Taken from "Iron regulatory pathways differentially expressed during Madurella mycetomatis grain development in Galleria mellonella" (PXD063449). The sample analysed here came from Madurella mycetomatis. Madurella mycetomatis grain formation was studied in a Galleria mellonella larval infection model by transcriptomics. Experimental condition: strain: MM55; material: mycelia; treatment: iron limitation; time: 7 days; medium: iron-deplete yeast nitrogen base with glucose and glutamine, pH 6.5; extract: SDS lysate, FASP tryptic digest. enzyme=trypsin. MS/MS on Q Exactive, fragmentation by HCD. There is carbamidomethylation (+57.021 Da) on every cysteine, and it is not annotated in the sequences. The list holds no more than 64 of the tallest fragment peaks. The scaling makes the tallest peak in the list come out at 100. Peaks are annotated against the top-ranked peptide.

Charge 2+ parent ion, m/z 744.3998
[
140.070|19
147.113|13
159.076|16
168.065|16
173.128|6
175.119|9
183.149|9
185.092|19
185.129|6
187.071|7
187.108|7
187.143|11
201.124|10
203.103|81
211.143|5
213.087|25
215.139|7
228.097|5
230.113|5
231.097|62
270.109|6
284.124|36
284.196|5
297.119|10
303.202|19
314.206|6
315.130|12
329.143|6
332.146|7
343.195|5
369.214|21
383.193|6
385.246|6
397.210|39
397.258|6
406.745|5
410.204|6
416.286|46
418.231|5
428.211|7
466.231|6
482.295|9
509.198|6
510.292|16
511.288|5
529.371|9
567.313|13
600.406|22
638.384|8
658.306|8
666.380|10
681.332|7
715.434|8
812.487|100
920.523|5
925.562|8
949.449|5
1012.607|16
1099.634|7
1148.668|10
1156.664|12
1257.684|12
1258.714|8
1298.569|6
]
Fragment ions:
812.487,y8
203.103,a2
231.097,b2
416.286,y4
397.210,int LPDA
284.124,int PDA
213.087,b2-H2O
600.406,y6
303.202,y3
159.076,int TG
510.292,int PDAIL
1012.607,y10
567.313,int PDAILG
147.113,y1
1156.664,y12
1257.684,y13
201.124,int SL
529.371,y5
183.149,int LP-CO
658.306,b7-H2O
925.562,y9
715.434,y7
187.071,int DA
332.146,b3
1099.634,y11
185.129,int AI
173.128,int SL-CO
406.745,y8++
211.143,int LP
284.196,int ILG
Best match: TETGSSLPDAILGVK
Est. probability: 0.99
Modifications: none
Molecular formula: C64H110N16O24
Precursor error: -1.9 ppm
Explained intensity: 69%
Cleavages seen: 12 of 14
Protein: isopentenyl-diphosphate Delta-isomerase (MMYC01_205914, A0A175W387)
Residues: 120-134
Species: Madurella mycetomatis
Precursor neutral mass: 1486.785 Da